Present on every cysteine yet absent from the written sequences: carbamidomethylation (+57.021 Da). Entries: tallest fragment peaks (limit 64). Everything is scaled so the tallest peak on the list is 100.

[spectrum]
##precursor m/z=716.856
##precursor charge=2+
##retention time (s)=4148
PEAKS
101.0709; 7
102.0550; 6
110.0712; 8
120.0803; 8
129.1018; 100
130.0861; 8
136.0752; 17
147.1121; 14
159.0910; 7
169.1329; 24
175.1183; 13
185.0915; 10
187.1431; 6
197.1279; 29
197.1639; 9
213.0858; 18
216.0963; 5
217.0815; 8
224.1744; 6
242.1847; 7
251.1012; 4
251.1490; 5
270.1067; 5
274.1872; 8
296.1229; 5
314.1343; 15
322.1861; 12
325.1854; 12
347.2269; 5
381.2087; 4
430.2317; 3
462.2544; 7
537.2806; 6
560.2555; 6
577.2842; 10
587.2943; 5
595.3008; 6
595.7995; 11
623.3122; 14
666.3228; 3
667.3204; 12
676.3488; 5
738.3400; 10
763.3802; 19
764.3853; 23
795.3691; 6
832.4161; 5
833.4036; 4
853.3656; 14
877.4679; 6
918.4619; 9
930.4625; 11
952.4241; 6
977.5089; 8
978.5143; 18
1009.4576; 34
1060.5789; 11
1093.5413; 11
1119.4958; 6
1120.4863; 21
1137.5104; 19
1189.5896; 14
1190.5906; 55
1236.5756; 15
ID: VPVQGVDDTAEFR 99%
Modified residues: none; Formula: C62H97N17O22; Intensity explained: 33%; Source protein: MYH9s (MEDL_12485, A0A8S3QQ76); Protein positions: 337-349; Organism: Mytilus edulis; Measured neutral mass: 1431.697 Da; Residues the ladder does not order: G5-V6, T9-E11
Peak assignments:
y9: 1009.46
b2: 197.13
a2: 169.13
y10-NH3: 1120.49
y10: 1137.51
y11: 1236.58
y7: 853.37
y5: 623.31
y1: 175.12
y12 2+: 667.32
y2: 322.19
int(PVQ): 325.19
y6: 738.34
immonium F: 120.08
immonium Q: 101.07
immonium E: 102.06
y10-H2O 2+: 560.26
y10-H2O: 1119.50

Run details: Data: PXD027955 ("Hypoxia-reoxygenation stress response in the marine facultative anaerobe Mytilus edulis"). Taxonomy: Mytilus edulis. The sample: material: digestive gland mitochondria; extract: phosphoprotein enrichment; treatment: normoxic control. Enzymatic digestion was performed using trypsin. For these measurements the instrument was Q Exactive.